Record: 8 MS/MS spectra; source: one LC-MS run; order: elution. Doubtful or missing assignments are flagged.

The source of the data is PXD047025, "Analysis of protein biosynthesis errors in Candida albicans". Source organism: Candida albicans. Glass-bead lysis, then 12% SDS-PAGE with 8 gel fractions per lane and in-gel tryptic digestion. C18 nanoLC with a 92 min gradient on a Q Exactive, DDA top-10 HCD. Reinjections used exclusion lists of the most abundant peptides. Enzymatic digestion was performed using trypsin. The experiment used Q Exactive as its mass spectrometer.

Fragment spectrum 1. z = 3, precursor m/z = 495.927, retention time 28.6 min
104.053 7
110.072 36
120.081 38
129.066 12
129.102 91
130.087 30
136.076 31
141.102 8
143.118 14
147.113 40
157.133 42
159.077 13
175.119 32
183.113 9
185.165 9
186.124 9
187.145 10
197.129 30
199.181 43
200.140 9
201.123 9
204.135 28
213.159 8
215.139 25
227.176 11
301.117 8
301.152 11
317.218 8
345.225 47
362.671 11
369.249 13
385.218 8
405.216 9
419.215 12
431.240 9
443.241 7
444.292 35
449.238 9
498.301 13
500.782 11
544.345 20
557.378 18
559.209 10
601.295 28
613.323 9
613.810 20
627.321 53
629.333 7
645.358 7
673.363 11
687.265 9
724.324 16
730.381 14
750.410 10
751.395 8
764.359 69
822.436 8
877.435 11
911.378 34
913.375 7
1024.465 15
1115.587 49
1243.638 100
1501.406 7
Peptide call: EIQDRD(+57.02)DLVVAR (less likely) / EIQDRDD(+57.02)LVVAR (less likely)
Peak assignments under the best match: 175.119 -> y(1) | 215.139 -> a(2) | 345.225 -> y(3) | 444.292 -> y(4) | 500.782 -> y(8)^2 | 557.378 -> y(5) | 559.209 -> DRD(+57.02)D internal | 613.323 -> y(10)-18^2 | 613.810 -> y(10)-17^2 | 911.378 -> b(7)-18 | 1024.465 -> b(8)-18 | 1115.587 -> y(9) | 1243.638 -> y(10)

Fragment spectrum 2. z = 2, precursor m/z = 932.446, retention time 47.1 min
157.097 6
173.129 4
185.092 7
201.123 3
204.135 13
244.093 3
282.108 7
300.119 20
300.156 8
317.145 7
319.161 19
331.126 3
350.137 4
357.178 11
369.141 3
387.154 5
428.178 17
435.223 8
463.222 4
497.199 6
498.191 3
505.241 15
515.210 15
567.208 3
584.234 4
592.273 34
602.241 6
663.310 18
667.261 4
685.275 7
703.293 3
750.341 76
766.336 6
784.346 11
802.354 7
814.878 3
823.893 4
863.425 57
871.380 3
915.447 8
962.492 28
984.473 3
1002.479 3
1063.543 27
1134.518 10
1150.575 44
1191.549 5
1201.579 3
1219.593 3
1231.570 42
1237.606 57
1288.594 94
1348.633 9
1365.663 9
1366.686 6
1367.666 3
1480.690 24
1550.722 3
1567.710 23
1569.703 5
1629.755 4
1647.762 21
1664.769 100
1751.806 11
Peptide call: LADYIPGPYE(+57.02)NEQAAR (less likely) / LADYIPGPYENE(+57.02)QAAR (less likely)
Peak assignments under the best match: 300.156 -> b(3) | 435.223 -> a(4) | 463.222 -> b(4) | 1134.518 -> y(9) | 1191.549 -> y(10) | 1288.594 -> y(11)

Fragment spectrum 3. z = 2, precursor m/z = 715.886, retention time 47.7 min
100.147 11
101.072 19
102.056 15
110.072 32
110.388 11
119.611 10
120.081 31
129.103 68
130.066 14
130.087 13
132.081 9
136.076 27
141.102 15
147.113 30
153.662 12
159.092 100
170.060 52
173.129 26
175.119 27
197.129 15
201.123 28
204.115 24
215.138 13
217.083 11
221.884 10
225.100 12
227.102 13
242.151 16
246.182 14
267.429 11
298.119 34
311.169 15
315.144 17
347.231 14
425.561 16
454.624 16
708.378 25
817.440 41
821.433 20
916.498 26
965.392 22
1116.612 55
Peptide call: WQSLVE(+57.02)ANVTVK (more likely than not)
Peak assignments: 101.072 -> immonium Q | 129.103 -> y(1)-18 | 130.087 -> y(1)-17 | 147.113 -> y(1) | 159.092 -> immonium W | 246.182 -> y(2) | 298.119 -> b(2)-17 | 315.144 -> b(2) | 347.231 -> y(3) | 817.440 -> y(7) | 916.498 -> y(8) | 1116.612 -> y(10)

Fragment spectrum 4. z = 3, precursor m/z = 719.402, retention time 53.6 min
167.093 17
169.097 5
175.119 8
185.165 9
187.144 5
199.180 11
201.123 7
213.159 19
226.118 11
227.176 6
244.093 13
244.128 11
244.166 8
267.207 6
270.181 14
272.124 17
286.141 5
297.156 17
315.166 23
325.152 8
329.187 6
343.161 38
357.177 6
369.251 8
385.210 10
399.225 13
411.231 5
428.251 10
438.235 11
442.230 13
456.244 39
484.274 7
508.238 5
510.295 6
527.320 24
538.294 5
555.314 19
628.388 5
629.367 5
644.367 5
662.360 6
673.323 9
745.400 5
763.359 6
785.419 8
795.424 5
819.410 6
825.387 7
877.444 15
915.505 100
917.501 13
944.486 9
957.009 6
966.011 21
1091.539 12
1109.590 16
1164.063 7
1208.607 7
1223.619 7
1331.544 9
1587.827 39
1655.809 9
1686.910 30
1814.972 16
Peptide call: ILDKVTYTLH(+57.02)PTFANPIR (about even)
Peak assignments: 175.119 -> y(1) | 199.180 -> a(2) | 227.176 -> b(2) | 662.360 -> y(11)^2 | 785.419 -> b(13)-17^2 | 915.505 -> y(8) | 917.501 -> b(8)-17 | 957.009 -> y(16)-17^2 | 1109.590 -> y(9) | 1587.827 -> y(13) | 1686.910 -> y(14) | 1814.972 -> y(15)

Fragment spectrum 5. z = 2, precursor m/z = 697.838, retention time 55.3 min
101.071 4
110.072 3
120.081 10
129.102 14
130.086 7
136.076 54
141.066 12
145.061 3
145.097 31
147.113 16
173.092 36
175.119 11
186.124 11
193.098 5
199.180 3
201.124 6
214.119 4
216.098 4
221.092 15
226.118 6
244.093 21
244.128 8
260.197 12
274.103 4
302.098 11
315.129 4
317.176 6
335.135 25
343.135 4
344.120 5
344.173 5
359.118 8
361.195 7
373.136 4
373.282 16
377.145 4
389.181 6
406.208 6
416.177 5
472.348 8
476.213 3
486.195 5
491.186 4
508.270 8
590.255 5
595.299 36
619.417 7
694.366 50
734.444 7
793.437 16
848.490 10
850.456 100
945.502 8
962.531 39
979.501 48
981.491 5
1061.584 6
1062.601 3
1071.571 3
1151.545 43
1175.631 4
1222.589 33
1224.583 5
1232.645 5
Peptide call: TAAD(+57.02)EGVVSFWR (highly likely)
Peak assignments: 120.081 -> immonium F | 145.097 -> a(2) | 173.092 -> b(2) | 175.119 -> y(1) | 216.098 -> AD(+57.02)-28 internal | 226.118 -> b(3)-18 | 244.093 -> AD(+57.02) internal | 244.128 -> b(3) | 274.103 -> D(+57.02)E-28 internal | 302.098 -> D(+57.02)E internal | 315.129 -> AAD(+57.02) internal | 344.173 -> y(2)-17 | 359.118 -> D(+57.02)EG internal | 361.195 -> y(2) | 373.136 -> AD(+57.02)E internal | 416.177 -> b(4) | 508.270 -> y(3) | 595.299 -> y(4) | 694.366 -> y(5) | 793.437 -> y(6) | 850.456 -> y(7) | 979.501 -> y(8) | 1151.545 -> y(9) | 1222.589 -> y(10)

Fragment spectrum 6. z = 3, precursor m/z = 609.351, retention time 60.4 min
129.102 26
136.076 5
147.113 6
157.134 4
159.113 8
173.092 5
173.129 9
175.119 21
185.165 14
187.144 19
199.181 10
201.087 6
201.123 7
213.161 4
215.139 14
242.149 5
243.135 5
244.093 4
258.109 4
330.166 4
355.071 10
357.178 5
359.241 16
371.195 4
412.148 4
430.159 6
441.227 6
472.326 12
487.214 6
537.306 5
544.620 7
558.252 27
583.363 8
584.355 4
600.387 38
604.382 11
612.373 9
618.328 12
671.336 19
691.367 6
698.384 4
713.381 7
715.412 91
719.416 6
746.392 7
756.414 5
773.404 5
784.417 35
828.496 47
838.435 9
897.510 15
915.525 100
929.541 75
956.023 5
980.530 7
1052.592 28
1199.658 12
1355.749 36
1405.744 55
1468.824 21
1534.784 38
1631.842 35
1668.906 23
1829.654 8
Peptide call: ILKN(+0.98)GGEAITLDQLALR (highly likely)
Peak assignments: 175.119 -> y(1) | 199.181 -> a(2) | 244.093 -> GGE internal | 258.109 -> GEA internal | 330.166 -> TLD internal | 357.178 -> LDQ internal | 359.241 -> y(3) | 371.195 -> GEAI internal | 472.326 -> y(4) | 583.363 -> y(5)-17 | 600.387 -> y(5) | 698.384 -> y(6)-17 | 713.381 -> b(7) | 715.412 -> y(6) | 784.417 -> b(8) | 828.496 -> y(7) | 897.510 -> b(9) | 929.541 -> y(8) | 980.530 -> b(10)-18

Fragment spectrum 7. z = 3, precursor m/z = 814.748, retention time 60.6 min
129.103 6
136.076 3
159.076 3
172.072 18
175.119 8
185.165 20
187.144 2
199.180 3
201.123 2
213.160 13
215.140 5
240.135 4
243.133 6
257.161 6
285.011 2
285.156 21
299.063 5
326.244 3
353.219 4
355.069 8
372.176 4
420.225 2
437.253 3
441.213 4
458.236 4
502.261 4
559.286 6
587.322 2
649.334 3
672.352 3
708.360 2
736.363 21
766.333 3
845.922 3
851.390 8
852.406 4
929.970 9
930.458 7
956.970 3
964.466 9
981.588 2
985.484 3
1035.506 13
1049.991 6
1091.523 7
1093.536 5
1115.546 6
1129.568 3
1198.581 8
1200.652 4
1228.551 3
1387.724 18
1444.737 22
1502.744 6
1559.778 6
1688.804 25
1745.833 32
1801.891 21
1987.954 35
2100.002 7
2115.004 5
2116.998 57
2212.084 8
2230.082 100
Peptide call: VILEELGEDTSREGLLETPE(+57.02)R (more likely than not)
Peak assignments: 175.119 -> y(1) | 185.165 -> a(2) | 213.160 -> b(2) | 215.140 -> LE-28 internal | 243.133 -> LE internal | 326.244 -> b(3) | 372.176 -> LEE internal | 441.213 -> y(3)-17 | 458.236 -> y(3) | 559.286 -> y(4) | 672.352 -> y(11)^2 | 736.363 -> b(13)^2 | 985.484 -> y(17)-18^2 | 1049.991 -> y(18)-18^2 | 1115.546 -> y(19)^2 | 1444.737 -> y(12) | 1559.778 -> y(13) | 1688.804 -> y(14) | 1745.833 -> y(15) | 1987.954 -> y(17) | 2116.998 -> y(18) | 2212.084 -> y(19)-18 | 2230.082 -> y(19)

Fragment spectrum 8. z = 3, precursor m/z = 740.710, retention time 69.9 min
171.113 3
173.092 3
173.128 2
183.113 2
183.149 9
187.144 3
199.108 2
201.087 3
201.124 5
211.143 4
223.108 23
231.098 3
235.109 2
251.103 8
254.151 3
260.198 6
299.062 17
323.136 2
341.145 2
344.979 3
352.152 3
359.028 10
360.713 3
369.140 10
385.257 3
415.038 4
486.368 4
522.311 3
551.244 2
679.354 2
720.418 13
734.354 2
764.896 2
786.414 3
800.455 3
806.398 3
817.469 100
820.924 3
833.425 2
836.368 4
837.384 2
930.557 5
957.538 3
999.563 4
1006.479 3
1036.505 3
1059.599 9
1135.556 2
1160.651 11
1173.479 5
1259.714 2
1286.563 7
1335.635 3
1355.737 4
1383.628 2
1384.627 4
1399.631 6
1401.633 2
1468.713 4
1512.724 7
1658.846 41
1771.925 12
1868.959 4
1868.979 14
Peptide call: SYTPISTDDQLGH(+57.02)FDLLIK (about even) / SYTPISTDDQLGHFD(+57.02)LLIK (less likely)
Peak assignments under the best match: 187.144 -> y(3)^2 | 223.108 -> a(2) | 251.103 -> b(2) | 260.198 -> y(2) | 352.152 -> b(3) | 486.368 -> y(4) | 786.414 -> y(13)^2 | 820.924 -> y(14)-18^2 | 999.563 -> y(8) | 1355.737 -> y(11) | 1658.846 -> y(14) | 1771.925 -> y(15) | 1868.979 -> y(16)